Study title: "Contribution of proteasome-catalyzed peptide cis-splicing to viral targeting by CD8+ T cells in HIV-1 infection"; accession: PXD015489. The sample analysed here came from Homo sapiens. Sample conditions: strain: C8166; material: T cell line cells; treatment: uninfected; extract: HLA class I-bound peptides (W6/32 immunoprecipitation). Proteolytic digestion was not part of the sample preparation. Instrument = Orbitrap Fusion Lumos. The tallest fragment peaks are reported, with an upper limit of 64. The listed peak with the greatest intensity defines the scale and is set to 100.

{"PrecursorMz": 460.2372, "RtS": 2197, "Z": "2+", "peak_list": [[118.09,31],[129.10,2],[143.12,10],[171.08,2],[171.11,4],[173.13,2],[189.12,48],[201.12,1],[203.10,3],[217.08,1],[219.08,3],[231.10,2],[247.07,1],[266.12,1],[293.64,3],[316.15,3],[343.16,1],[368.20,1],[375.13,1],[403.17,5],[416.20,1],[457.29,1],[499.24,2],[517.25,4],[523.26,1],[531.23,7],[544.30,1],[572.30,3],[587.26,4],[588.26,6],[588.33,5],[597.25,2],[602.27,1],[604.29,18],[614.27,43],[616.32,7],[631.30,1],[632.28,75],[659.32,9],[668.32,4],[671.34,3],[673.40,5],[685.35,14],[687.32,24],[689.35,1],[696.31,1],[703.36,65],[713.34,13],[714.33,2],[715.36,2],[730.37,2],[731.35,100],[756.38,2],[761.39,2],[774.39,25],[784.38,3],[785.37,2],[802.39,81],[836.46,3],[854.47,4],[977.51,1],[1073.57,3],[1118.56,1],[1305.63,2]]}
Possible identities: {"DMRQTVAV": "99%"}
Mods: none | Residues whose order the peaks leave open: D1-M2
Fragment matches: {"y1": 118.09, "y2-H2O": 171.11, "internal-TV-CO": 173.13, "y2": 189.12, "internal-TV": 201.12, "a2": 219.08, "b2": 247.07, "b4²⁺": 266.12, "b3": 403.17, "internal-MRQ": 416.20, "internal-MRQT": 517.25, "b4": 531.23, "a5": 604.29, "b5-H2O": 614.27, "b5": 632.28, "y6": 673.40, "a6": 703.36, "b6-H2O": 713.34, "b6": 731.35, "a7": 774.39, "b7-H2O": 784.38, "b7-NH3": 785.37, "b7": 802.39}